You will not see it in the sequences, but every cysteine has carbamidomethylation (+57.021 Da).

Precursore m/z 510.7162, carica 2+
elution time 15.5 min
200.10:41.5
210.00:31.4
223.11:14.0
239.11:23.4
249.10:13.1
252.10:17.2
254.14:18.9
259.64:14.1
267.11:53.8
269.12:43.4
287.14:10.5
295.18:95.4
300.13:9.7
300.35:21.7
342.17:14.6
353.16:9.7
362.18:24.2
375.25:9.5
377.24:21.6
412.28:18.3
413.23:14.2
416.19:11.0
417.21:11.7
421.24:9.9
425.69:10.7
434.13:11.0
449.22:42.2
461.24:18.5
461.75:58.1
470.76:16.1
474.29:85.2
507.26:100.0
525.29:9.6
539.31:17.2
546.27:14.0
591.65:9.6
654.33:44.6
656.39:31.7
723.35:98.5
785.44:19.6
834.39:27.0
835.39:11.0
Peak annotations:
- y2 +NR[Label:13C(6)], 295.18
- y4 +PD, 507.26
- y4 2+, 254.14
- y5 +F, 654.33
- b2 +AQ, 200.10
- y6-H3PO4, 723.35
- y6-H3PO4 2+, 362.18
- b3-H3PO4, 269.12
- b4-H3PO4, 416.19
Peptide: AQS[Phospho]FPDNR[Label:13C(6)]
How sure: firm, 99%
Modified residues: phosphorylation on S3 and a heavy SILAC label on R8; Monoisotopic mass: 1019.4169 Da; Precursor mass error: +0.9 ppm; Explained intensity: 41%; Cleavages seen: 4 of 7; Protein's organism: Homo sapiens; Precursor neutral mass: 1019.418 Da; Stretches of unproven order: A1-Q2, P5-D6, N7-R8

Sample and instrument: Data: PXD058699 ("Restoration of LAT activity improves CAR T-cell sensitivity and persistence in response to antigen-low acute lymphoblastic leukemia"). The biological source of the sample is Homo sapiens. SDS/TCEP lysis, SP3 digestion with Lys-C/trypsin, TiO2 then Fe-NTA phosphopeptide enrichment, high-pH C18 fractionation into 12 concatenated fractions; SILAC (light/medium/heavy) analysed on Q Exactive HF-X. Recorded for this sample: strain: Jurkat (CD22BBz CAR clone) co-incubated with NALM6; material: cells; time: 15 min co-incubation; extract: phosphopeptides (TiO2 and Fe-NTA enrichment); fraction: high pH fraction 6. Proteins were cut into peptides with trypsin. Mass spectrometer: Q Exactive HF-X. Fragmentation method: HCD.